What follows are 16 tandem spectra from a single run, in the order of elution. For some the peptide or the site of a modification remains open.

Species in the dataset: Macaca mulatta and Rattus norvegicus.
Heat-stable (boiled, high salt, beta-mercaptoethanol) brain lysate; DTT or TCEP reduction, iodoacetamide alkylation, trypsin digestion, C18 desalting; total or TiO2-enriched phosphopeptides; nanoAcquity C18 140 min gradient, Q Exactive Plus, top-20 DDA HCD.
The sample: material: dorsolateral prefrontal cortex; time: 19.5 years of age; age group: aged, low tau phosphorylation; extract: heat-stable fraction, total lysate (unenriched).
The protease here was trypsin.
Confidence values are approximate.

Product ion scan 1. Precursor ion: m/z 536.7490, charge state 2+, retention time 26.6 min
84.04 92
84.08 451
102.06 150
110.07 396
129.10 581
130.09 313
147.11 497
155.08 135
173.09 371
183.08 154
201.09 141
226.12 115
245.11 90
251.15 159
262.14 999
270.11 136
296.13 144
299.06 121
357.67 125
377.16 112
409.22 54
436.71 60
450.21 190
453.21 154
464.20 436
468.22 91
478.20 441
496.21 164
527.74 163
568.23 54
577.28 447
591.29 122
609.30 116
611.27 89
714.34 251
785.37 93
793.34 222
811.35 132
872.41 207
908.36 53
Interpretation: EASAHISDDK 99%
Cleavages seen: 8 of 9
Peak labels: 84.04 [immonium E-H2O]; 84.08 [immonium K-NH3]; 102.06 [a(1)]; 110.07 [immonium H]; 129.10 [y(1)-H2O]; 130.09 [y(1)-NH3]; 147.11 [y(1)]; 173.09 [a(2)]; 183.08 [b(2)-H2O]; 201.09 [b(2)]; 245.11 [y(2)-NH3]; 251.15 [int(HI)]; 262.14 [y(2)]; 270.11 [b(3)-H2O]; 296.13 [int(SAH)]; 357.67 [y(6)(2+)]; 377.16 [y(3)]; 409.22 [int(SAHI)]; 436.71 [y(8)(2+)]; 453.21 [int(HISD)]; 464.20 [y(4)]; 468.22 [a(5)]; 478.20 [b(5)-H2O]; 496.21 [b(5)]; 527.74 [precursor-H2O(2+)]; 577.28 [y(5)]; 591.29 [b(6)-H2O]; 609.30 [b(6)]; 714.34 [y(6)]; 785.37 [y(7)]; 793.34 [b(8)-H2O]; 811.35 [b(8)]; 872.41 [y(8)]; 908.36 [b(9)-H2O]

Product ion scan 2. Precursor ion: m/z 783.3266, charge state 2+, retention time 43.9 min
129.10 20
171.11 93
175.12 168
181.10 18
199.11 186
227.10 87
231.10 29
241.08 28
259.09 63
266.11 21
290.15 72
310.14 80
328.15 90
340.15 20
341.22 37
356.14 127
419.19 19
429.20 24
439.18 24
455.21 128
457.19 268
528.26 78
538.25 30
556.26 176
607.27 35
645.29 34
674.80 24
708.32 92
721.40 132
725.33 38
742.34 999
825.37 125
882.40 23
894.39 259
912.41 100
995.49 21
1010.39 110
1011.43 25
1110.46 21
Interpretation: TPEEVST[Phospho]PPEEDR 85%
Cleavages seen: 9 of 12
Peak labels: 171.11 [a(2)]; 175.12 [y(1)]; 181.10 [b(2)-H2O]; 199.11 [b(2)]; 227.10 [int(PE)]; 231.10 [int(EE-CO)]; 241.08 [int(EE-H2O)]; 259.09 [int(EE)]; 290.15 [y(2)]; 310.14 [b(3)-H2O]; 328.15 [b(3)]; 356.14 [int(PEE)]; 419.19 [y(3)]; 429.20 [a(4)]; 439.18 [b(4)-H2O]; 455.21 [int(PEEV)]; 457.19 [b(4)]; 528.26 [a(5)]; 538.25 [b(5)-H2O]; 556.26 [b(5)]; 645.29 [y(5)]; 742.34 [y(6)]; 825.37 [y(7)-H3PO4]; 912.41 [y(8)-H3PO4]; 1010.39 [y(8)]

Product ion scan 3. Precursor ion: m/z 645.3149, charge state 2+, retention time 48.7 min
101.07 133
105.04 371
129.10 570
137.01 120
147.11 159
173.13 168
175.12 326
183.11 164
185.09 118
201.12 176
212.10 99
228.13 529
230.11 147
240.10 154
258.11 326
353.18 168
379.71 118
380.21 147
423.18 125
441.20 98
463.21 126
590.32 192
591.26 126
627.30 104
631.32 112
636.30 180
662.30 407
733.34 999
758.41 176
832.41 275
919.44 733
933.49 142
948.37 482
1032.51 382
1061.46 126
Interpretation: QELSVAAQGAC[Carbamidomethyl]R 99%
Cleavages seen: 8 of 11
Protein match: Agrin (AGRN, A0A1D5QLN8)
Peak labels: 101.07 [a(1)]; 173.13 [int(LS-CO)]; 175.12 [y(1)]; 183.11 [int(LS-H2O)]; 201.12 [int(LS)]; 230.11 [a(2)]; 240.10 [b(2)-H2O]; 258.11 [b(2)]; 353.18 [b(3)-H2O]; 441.20 [b(4)-NH3]; 463.21 [y(4)]; 591.26 [y(5)]; 636.30 [precursor-H2O(2+)]; 662.30 [y(6)]; 733.34 [y(7)]; 832.41 [y(8)]; 919.44 [y(9)]; 1032.51 [y(10)]

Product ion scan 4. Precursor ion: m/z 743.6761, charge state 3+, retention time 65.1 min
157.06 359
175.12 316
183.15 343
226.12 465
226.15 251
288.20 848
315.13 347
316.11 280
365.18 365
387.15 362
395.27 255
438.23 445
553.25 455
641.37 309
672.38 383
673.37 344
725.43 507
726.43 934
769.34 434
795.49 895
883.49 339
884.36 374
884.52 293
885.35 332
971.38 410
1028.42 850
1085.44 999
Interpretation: KAPLLASDSSSSGGSDSEDYQK 90%
Cleavages seen: 8 of 21
Protein match: Protein phosphatase 6 regulatory subunit 2 (PPP6R2, F7EEC3)
Peak labels: 395.27 [int(APLL)]; 438.23 [y(3)]; 553.25 [y(4)]; 769.34 [y(6)]; 883.49 [b(9)]; 884.36 [y(7)]; 971.38 [y(8)]; 1028.42 [y(9)]; 1085.44 [y(10)]

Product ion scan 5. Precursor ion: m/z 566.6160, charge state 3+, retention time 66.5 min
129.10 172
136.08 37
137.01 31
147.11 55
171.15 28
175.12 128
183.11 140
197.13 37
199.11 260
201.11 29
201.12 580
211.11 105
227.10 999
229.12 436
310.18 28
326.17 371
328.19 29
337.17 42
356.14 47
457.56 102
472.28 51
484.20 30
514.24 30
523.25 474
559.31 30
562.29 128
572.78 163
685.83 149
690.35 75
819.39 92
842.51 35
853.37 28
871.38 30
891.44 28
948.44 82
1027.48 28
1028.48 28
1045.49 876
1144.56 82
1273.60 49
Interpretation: EVVPEVPEEQGSKDR 99%
Cleavages seen: 10 of 14
Peak labels: 175.12 [y(1)]; 197.13 [int(VP)]; 199.11 [int(PE-CO)]; 201.12 [a(2)]; 211.11 [b(2)-H2O]; 227.10 [int(PE)]; 229.12 [b(2)]; 310.18 [b(3)-H2O]; 326.17 [int(VPE)]; 328.19 [b(3)]; 337.17 [y(6)-NH3(2+)]; 356.14 [int(PEE)]; 457.56 [y(12)(3+)]; 484.20 [int(PEEQ)]; 514.24 [y(9)-H2O(2+)]; 523.25 [y(9)(2+)]; 562.29 [y(5)]; 572.78 [y(10)(2+)]; 685.83 [y(12)(2+)]; 690.35 [y(6)]; 819.39 [y(7)]; 948.44 [y(8)]; 1027.48 [y(9)-H2O]; 1028.48 [y(9)-H2O M+1]; 1045.49 [y(9)]; 1144.56 [y(10)]; 1273.60 [y(11)]

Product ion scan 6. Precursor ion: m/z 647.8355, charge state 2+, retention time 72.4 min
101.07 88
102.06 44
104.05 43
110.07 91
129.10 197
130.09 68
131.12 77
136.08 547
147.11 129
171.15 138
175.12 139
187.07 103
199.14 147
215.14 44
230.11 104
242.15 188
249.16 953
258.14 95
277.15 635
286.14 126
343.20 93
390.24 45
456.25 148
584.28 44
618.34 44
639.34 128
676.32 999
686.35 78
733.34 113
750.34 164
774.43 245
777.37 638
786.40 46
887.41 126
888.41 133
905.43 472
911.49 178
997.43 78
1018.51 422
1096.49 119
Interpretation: LYLQTPTSSER 99%
Cleavages seen: 5 of 10
Peak labels: 101.07 [immonium Q]; 102.06 [immonium E]; 136.08 [immonium Y]; 175.12 [y(1)]; 230.11 [int(QT)]; 242.15 [int(LQ)]; 249.16 [a(2)]; 277.15 [b(2)]; 343.20 [int(LQT)]; 390.24 [b(3)]; 676.32 [y(6)]; 777.37 [y(7)]; 887.41 [y(8)-H2O]; 888.41 [y(8)-NH3]; 905.43 [y(8)]; 1018.51 [y(9)]
Likely interfering peptide: EGVVHGVATVAEK, charge 2, m/z 648.35; its peaks: 147.11 [y(1)]; 187.07 [b(2)]; 286.14 [b(3)]; 618.34 [y(6)]; 774.43 [y(8)]; 911.49 [y(9)]

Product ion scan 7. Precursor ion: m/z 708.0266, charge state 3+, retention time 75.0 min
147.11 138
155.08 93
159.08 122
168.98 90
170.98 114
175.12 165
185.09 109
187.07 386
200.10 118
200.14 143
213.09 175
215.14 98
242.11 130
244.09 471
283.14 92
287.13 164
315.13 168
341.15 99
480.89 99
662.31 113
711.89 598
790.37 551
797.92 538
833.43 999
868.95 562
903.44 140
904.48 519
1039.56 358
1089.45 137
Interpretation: GEGAAAAGDGLGRPLGPTPSQSR 90%
Cleavages seen: 9 of 22
Protein match: Solute carrier family 12 member 2 (SLC12A2, H9FYQ0)
Peak labels: 155.08 [int(GP)]; 159.08 [a(2)]; 175.12 [y(1)]; 185.09 [int(PS)]; 187.07 [b(2)]; 200.10 [int(GAA)]; 244.09 [b(3)]; 287.13 [a(4)]; 315.13 [b(4)]; 711.89 [y(14)(2+)]; 797.92 [y(16)(2+)]; 833.43 [y(17)(2+)]; 868.95 [y(18)(2+)]; 904.48 [y(19)(2+)]; 1039.56 [y(10)]

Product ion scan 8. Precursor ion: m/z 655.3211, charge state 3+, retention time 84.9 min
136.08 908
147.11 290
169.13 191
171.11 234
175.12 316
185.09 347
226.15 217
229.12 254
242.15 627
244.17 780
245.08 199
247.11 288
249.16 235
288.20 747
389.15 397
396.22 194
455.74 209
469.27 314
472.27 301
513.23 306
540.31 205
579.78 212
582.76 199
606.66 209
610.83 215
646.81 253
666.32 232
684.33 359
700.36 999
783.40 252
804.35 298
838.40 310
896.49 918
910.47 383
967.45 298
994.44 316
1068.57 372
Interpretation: RPEVDSPGESPSWAPQPK 90%
Cleavages seen: 8 of 17
Peak labels: 147.11 [y(1)]; 226.15 [y(2)-H2O]; 244.17 [y(2)]; 455.74 [y(8)(2+)]; 469.27 [y(4)]; 540.31 [y(5)]; 666.32 [b(6)-H2O]; 684.33 [b(6)]; 838.40 [b(8)]; 910.47 [y(8)]; 967.45 [b(9)]

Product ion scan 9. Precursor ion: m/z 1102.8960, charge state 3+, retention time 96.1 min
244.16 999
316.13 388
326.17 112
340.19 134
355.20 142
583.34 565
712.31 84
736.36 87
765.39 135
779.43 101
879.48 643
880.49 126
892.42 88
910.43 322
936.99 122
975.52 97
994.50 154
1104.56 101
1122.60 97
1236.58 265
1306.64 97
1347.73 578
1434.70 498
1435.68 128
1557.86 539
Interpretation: TPGPPSAQSSPIDAQPAM[Oxidation]PLPQKDPAQPLEPK 90%
Cleavages seen: 11 of 31
Peak labels: 244.16 [y(2)]; 316.13 [int(PAM[Oxidation])]; 326.17 [int(PID)]; 340.19 [int(PLE)]; 355.20 [y(3)-H2O]; 583.34 [y(5)]; 736.36 [b(8)]; 779.43 [y(14)(2+)]; 879.48 [y(8)]; 892.42 [b(10)-H2O]; 910.43 [b(10)]; 936.99 [y(17)(2+)]; 994.50 [y(9)]; 1122.60 [y(10)]; 1306.64 [b(14)]; 1347.73 [y(12)]; 1434.70 [b(15)]; 1557.86 [y(14)]

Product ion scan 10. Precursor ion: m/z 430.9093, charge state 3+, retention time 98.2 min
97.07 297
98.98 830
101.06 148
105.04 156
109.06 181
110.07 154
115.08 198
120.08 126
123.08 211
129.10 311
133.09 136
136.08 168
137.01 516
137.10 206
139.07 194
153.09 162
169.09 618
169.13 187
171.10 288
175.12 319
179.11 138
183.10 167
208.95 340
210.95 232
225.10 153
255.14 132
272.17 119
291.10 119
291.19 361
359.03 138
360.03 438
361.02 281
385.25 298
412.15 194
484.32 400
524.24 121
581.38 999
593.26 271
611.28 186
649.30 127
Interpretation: SHGLESVPVLPR 99%
Cleavages seen: 8 of 11
Peak labels: 110.07 [immonium H]; 175.12 [y(1)]; 225.10 [b(2)]; 255.14 [y(2)-NH3]; 272.17 [y(2)]; 291.19 [y(5)(2+)]; 385.25 [y(3)]; 484.32 [y(4)]; 524.24 [b(5)]; 581.38 [y(5)]; 593.26 [b(6)-H2O]; 611.28 [b(6)]

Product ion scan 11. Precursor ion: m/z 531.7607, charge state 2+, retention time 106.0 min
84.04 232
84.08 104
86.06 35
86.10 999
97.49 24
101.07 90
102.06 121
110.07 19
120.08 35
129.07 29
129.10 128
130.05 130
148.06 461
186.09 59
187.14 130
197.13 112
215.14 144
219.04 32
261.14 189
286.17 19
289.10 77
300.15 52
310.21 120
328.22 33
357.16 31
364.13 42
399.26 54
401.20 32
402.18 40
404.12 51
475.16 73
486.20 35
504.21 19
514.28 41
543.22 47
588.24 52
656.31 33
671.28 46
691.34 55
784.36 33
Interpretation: TLELGQC[Carbamidomethyl]LE 95%
Cleavages seen: 4 of 8
Peak labels: 84.04 [immonium E-H2O]; 86.10 [immonium L/I]; 101.07 [immonium Q]; 102.06 [immonium E]; 130.05 [y(1)-H2O]; 148.06 [y(1)]; 186.09 [int(GQ)]; 187.14 [a(2)]; 197.13 [b(2)-H2O]; 215.14 [b(2)]; 261.14 [y(2)]; 289.10 [int(QC[Carbamidomethyl])]; 300.15 [int(ELG)]; 402.18 [int(QC[Carbamidomethyl]L)]; 514.28 [b(5)]; 588.24 [y(5)-H2O]; 784.36 [b(7)-H2O]

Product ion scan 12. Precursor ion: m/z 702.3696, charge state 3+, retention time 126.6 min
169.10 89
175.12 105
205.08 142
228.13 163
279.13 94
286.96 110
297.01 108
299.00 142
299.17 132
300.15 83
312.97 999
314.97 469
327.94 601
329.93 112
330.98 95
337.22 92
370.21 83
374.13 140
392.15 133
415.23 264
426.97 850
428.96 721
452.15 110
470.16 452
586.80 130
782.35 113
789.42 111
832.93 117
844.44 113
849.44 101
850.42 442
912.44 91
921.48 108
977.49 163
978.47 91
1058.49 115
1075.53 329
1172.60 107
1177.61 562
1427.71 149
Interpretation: AVQAAPPGLAGPPGAPVNMFSR 90%
Cleavages seen: 8 of 21
Peak labels: 175.12 [y(1)]; 299.17 [b(3)]; 370.21 [b(4)]; 586.80 [y(11)(2+)]; 832.93 [y(17)(2+)]; 850.42 [y(7)]; 978.47 [y(9)]; 1058.49 [y(10)-NH3]; 1075.53 [y(10)]; 1172.60 [y(11)]

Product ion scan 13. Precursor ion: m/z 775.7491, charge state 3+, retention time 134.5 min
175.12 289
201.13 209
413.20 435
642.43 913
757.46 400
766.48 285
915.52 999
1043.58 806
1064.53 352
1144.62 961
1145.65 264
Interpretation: DPVTPTSPTVSVTGAGTDGLLALR 90%
Cleavages seen: 7 of 23
Protein match: SH3 and multiple ankyrin repeat domains protein 1 (SHANK1, F7HHF0)
Peak labels: 175.12 [y(1)]; 413.20 [b(4)]; 642.43 [y(6)]; 757.46 [y(7)]; 915.52 [y(9)]; 1043.58 [y(11)]; 1064.53 [b(11)-H2O]; 1144.62 [y(12)]

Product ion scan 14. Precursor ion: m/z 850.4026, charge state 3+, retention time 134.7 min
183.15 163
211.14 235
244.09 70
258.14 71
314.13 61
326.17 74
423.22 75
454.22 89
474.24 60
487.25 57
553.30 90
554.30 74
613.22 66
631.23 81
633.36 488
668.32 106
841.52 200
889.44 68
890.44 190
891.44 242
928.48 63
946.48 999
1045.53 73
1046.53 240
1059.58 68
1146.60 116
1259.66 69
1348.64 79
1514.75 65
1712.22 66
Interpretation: ENSSGSSPLDQVDSSLPSEPIFEK 90%
Cleavages seen: 7 of 23
Peak labels: 183.15 [int(PL-CO)]; 211.14 [int(PL)]; 244.09 [b(2)]; 258.14 [y(2)-H2O]; 314.13 [int(PSE)]; 326.17 [int(PLD)]; 423.22 [y(3)]; 454.22 [int(PLDQ)]; 487.25 [int(EPIF)]; 631.23 [b(7)-H2O]; 633.36 [y(5)]; 668.32 [int(PLDQVD)]; 928.48 [y(8)-H2O]; 946.48 [y(8)]; 1059.58 [y(9)]; 1146.60 [y(10)]; 1348.64 [y(12)]

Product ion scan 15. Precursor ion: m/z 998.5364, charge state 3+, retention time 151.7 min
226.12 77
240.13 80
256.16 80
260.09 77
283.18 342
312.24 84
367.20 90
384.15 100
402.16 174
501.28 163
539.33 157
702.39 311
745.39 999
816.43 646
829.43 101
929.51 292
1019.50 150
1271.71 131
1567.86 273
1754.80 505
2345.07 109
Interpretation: TLESGLEVAAAPSVTPQAGTALLAPFPTQR 60%
Peak labels: 226.12 [int(PQ)]; 240.13 [int(AAP)]; 501.28 [y(4)]; 745.39 [y(6)]; 816.43 [y(7)]; 829.43 [b(8)]; 929.51 [y(8)]; 1271.71 [y(12)]; 1567.86 [y(15)]

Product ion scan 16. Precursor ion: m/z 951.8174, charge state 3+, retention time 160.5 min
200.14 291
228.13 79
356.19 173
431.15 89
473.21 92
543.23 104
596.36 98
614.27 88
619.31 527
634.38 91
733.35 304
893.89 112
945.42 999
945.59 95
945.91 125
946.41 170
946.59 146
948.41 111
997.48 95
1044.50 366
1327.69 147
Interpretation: NIQVDEADLLTWQGLIVPDNPPYDK 90%
Cleavages seen: 7 of 24
Peak labels: 200.14 [a(2)]; 228.13 [b(2)]; 356.19 [b(3)]; 619.31 [y(5)]; 733.35 [y(6)]; 945.42 [y(8)]; 1044.50 [y(9)]; 1327.69 [y(12)]